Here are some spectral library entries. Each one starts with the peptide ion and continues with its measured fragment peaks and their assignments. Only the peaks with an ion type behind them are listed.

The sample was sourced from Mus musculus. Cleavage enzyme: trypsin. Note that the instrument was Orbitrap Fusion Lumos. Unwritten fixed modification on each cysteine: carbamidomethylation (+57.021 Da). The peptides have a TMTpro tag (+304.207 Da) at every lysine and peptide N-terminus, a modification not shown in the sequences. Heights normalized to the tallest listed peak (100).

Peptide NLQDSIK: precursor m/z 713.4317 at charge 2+
[
305.214=93 "intact tag"
391.262=13 "a1"
419.257=67 "b1"
451.320=100 "y1"
504.347=19 "a2"
532.341=24 "b2"
564.405=16 "y2"
651.436=40 "y3"
660.400=18 "b3"
766.464=15 "y4"
775.426=50 "b4"
862.458=40 "b5"
894.520=10 "y5"
975.546=12 "b6"
1007.605=16 "y6"
]
Match confidence: 99%

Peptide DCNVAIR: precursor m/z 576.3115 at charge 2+
[
112.087=6 "imm(R-NH3)"
157.108=4 "y1-H2O"
158.092=15 "y1-NH3"
175.119=82 "y1"
271.174=11 "y2-NH3"
288.203=8 "y2"
305.214=40 "intact tag"
359.239=11 "y3"
374.149=16 "CNV internal"
392.247=5 "a1"
420.241=15 "b1"
445.186=11 "CNVA internal"
458.308=8 "y4"
555.323=7 "y5-NH3"
572.350=5 "y5"
580.271=10 "b2"
666.318=4 "a3"
694.313=43 "b3"
732.381=100 "y6"
765.386=8 "a4"
793.381=18 "b4"
864.418=15 "b5"
]
Match confidence: 99%

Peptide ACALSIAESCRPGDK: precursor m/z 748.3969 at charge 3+
[
305.214=84 "intact tag"
348.256=33 "a1"
376.251=60 "b1"
451.320=100 "y1"
508.287=15 "a2"
536.282=39 "b2"
566.346=10 "y2"
579.324=16 "a3"
607.319=54 "b3"
623.368=11 "y3"
762.384=11 "b11 2+"
789.425=22 "b5-H2O"
807.436=48 "b5"
896.935=19 "b14 2+"
902.509=15 "b6-H2O"
1120.598=13 "b8"
1123.587=11 "y7"
1252.630=10 "y8"
1323.657=33 "y9"
1367.650=38 "b10"
1436.743=19 "y10"
1523.772=42 "b11"
2243.180=55 "precursor"
]
Match confidence: 99%